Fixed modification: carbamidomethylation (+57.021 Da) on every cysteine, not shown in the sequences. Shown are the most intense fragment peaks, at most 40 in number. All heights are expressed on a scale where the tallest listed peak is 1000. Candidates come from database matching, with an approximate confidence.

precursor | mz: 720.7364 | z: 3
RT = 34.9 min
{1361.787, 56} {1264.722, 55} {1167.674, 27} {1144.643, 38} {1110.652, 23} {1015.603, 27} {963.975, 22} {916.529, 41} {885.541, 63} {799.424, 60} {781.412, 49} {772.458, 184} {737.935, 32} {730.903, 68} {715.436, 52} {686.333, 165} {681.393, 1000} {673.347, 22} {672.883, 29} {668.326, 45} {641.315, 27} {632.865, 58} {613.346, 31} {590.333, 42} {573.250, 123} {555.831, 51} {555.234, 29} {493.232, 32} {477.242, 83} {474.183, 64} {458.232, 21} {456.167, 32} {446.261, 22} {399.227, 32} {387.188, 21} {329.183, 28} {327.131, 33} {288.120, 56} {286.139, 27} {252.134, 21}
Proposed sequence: DATGEVIIPPGPQLGGLVVEAK
Probability correct: 99%
Modifications: none
Molecular formula: C97H162N24O31
Calculated monoisotopic mass: 2159.1838 Da
Share of listed intensity explained: 87%
Backbone bonds with an ion: 12 of 21
Taxon: Myxococcus xanthus
Observed mass: 2159.187 Da
Fragment ions:
{1361.787, 56}(y14) {1264.722, 55}(y13) {1167.674, 27}(y12) {1144.643, 38}(unassigned) {1110.652, 23}(y11) {1015.603, 27}(unassigned) {963.975, 22}(unassigned) {916.529, 41}(unassigned) {885.541, 63}(y9) {799.424, 60}(b8) {781.412, 49}(b8-H2O) {772.458, 184}(y8) {737.935, 32}(y15^2+) {730.903, 68}(unassigned) {715.436, 52}(y7) {686.333, 165}(b7) {681.393, 1000}(y14^2+) {673.347, 22}(unassigned) {672.883, 29}(y14-NH3^2+) {668.326, 45}(b7-H2O) {641.315, 27}(unassigned) {632.865, 58}(y13^2+) {613.346, 31}(unassigned) {590.333, 42}(int PPGPQL) {573.250, 123}(b6) {555.831, 51}(y11^2+) {555.234, 29}(unassigned) {493.232, 32}(unassigned) {477.242, 83}(int PPGPQ) {474.183, 64}(b5) {458.232, 21}(unassigned) {456.167, 32}(unassigned) {446.261, 22}(y4) {399.227, 32}(int GEVI) {387.188, 21}(int TGEV) {329.183, 28}(y3-H2O) {327.131, 33}(b4-H2O) {288.120, 56}(b3) {286.139, 27}(int GEV) {252.134, 21}(int PPG)

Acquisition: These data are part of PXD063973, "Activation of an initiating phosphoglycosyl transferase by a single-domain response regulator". Organism(s): Myxococcus xanthus DK 1622. Sample details: strain: DK1622 background; material: cells. Digestion was done with trypsin. Acquisition: HCD on Orbitrap Exploris 480.